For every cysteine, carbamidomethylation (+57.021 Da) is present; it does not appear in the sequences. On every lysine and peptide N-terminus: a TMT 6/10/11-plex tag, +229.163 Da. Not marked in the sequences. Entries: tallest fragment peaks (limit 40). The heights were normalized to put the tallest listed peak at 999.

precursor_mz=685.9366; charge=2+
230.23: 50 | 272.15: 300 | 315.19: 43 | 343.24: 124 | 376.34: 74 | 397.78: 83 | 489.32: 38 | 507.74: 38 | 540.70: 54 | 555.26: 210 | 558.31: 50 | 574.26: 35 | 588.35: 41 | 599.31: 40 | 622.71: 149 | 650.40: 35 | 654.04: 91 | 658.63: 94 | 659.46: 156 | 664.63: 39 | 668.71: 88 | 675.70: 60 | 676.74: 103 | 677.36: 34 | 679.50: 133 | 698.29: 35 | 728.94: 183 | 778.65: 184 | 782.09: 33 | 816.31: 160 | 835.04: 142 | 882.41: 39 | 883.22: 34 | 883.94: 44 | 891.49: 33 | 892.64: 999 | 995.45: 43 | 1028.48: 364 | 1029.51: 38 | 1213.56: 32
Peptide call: LPDEVVLK
P(correct): 95%
Also possible: nothing close
Molecular formula: C58[13C]8H113N11[15N]2O17
Theoretical neutral mass: 1369.8586 Da
Intensity explained: 28%
Backbone bonds with an ion: 5 of 7
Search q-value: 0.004
Source protein: F-box only protein 11 (Fbxo11, Q7TPD1)
Location: 162-169
Protein's organism: Mus musculus
Observed mass: 1369.859 Da
Stretches of unproven order: P2-D3, E4-V5
Explained peaks: 1028.48 is y7, 555.26 is b3, 816.31 is y5, 343.24 is b1, 676.74 is precursor-H2O 2+, 376.34 is y1, 315.19 is a1, 995.45 is b7, 588.35 is y3, 882.41 is b6, 489.32 is y2, 1029.51 is y7 iso1

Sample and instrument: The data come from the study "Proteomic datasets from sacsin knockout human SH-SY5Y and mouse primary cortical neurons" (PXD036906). In terms of species, the sample is from Mus musculus. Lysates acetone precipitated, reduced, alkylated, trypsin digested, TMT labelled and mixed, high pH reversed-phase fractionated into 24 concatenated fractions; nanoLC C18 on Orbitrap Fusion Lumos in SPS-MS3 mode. Peptides were generated by digestion with trypsin. Which fragmentation method? CID. Expect fragment mass errors of up to 0.5 m/z.